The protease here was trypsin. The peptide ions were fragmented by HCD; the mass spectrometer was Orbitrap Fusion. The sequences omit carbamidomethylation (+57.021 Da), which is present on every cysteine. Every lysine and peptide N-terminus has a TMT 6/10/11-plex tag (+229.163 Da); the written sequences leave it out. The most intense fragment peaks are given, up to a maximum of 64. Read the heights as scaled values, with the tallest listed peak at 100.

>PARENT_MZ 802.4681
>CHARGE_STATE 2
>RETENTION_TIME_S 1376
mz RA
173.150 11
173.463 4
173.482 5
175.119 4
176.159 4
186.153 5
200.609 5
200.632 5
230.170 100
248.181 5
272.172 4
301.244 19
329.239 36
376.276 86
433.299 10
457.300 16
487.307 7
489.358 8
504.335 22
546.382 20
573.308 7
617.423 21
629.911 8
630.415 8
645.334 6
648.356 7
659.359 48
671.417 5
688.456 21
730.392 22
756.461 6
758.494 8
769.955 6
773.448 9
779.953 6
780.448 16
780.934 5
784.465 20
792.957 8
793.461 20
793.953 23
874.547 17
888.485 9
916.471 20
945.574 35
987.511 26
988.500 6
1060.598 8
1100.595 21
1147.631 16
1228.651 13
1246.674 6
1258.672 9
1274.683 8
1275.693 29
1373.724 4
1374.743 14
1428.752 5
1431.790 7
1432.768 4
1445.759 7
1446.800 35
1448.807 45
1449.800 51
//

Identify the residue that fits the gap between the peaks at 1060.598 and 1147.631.
The distance between the peaks is 87.033, which fits the residue mass of serine (S), 87.032.

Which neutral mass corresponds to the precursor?
In daltons, 1602.922, from (m/z − 1.00728) × 2.

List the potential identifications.
VQSDAWALQK
Assignment confidence: 0.99

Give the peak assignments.
tag ion (230.170), a1+ (301.244), b1+ (329.239), y1+ (376.276), b2+ (457.300), y2-NH3+ (487.307), y2+ (504.335), y3+ (617.423), b4+ (659.359), y4+ (688.456), b5+ (730.392), prec-H2O++ (793.461), prec-NH3++ (793.953), a6+ (888.485), b6+ (916.471), y6+ (945.574), b7+ (987.511), y7+ (1060.598), b8+ (1100.595), y8+ (1147.631), b9+ (1228.651), y9-NH3+ (1258.672), y9+ (1275.693)

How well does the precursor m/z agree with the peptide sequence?
Theoretical m/z = 802.4640, thus error = +5.1 ppm.

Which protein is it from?
5-methyltetrahydropteroyltriglutamate--homocysteine methyltransferase (Q39586), residues 42 to 51; it is shared, with other genes numbering 1.

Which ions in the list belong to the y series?
y1, y2, y3, y4, y6, y7, y8 and y9.

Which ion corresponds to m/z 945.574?
You are looking at y6+ at m/z 945.574, which corresponds to the last 6 residues (AWALQK), charge 1+.